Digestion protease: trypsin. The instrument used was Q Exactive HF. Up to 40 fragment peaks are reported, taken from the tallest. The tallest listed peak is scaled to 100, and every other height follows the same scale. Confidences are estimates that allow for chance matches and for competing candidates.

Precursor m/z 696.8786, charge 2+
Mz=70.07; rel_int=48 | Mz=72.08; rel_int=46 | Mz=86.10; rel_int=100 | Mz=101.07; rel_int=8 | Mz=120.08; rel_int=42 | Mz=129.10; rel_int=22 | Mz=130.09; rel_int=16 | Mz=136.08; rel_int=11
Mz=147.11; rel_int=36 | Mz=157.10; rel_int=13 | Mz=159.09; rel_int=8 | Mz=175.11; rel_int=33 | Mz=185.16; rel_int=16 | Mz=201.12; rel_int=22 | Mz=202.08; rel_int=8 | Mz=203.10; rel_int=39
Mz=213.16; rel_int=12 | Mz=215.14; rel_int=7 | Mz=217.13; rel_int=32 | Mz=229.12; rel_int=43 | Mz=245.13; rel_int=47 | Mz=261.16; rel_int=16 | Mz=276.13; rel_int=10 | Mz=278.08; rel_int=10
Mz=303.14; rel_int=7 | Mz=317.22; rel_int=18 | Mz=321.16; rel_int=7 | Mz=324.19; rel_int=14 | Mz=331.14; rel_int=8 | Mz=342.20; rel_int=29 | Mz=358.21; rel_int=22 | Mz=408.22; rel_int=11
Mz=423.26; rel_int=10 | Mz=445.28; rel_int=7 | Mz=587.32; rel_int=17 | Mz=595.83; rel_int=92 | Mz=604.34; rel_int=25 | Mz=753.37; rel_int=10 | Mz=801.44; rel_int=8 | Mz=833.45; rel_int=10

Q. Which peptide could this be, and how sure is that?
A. TTPFLTQPVFNK (near certain, 99%)

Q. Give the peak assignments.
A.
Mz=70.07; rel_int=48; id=immonium P | Mz=72.08; rel_int=46; id=immonium V | Mz=86.10; rel_int=100; id=immonium L/I | Mz=101.07; rel_int=8; id=immonium Q | Mz=120.08; rel_int=42; id=immonium F | Mz=129.10; rel_int=22; id=y1-H2O | Mz=130.09; rel_int=16; id=y1-NH3 | Mz=136.08; rel_int=11; id=unknown
Mz=147.11; rel_int=36; id=y1 | Mz=157.10; rel_int=13; id=unknown | Mz=159.09; rel_int=8; id=unknown | Mz=175.11; rel_int=33; id=a2 | Mz=185.16; rel_int=16; id=unknown | Mz=201.12; rel_int=22; id=unknown | Mz=202.08; rel_int=8; id=unknown | Mz=203.10; rel_int=39; id=b2
Mz=213.16; rel_int=12; id=unknown | Mz=215.14; rel_int=7; id=internal-LT | Mz=217.13; rel_int=32; id=internal-PF-CO | Mz=229.12; rel_int=43; id=unknown | Mz=245.13; rel_int=47; id=internal-PF | Mz=261.16; rel_int=16; id=y2 | Mz=276.13; rel_int=10; id=unknown | Mz=278.08; rel_int=10; id=unknown
Mz=303.14; rel_int=7; id=unknown | Mz=317.22; rel_int=18; id=unknown | Mz=321.16; rel_int=7; id=unknown | Mz=324.19; rel_int=14; id=unknown | Mz=331.14; rel_int=8; id=unknown | Mz=342.20; rel_int=29; id=unknown | Mz=358.21; rel_int=22; id=internal-PFL | Mz=408.22; rel_int=11; id=y3
Mz=423.26; rel_int=10; id=unknown | Mz=445.28; rel_int=7; id=unknown | Mz=587.32; rel_int=17; id=y5-NH3 | Mz=595.83; rel_int=92; id=y10^2 | Mz=604.34; rel_int=25; id=y5 | Mz=753.37; rel_int=10; id=unknown | Mz=801.44; rel_int=8; id=unknown | Mz=833.45; rel_int=10; id=y7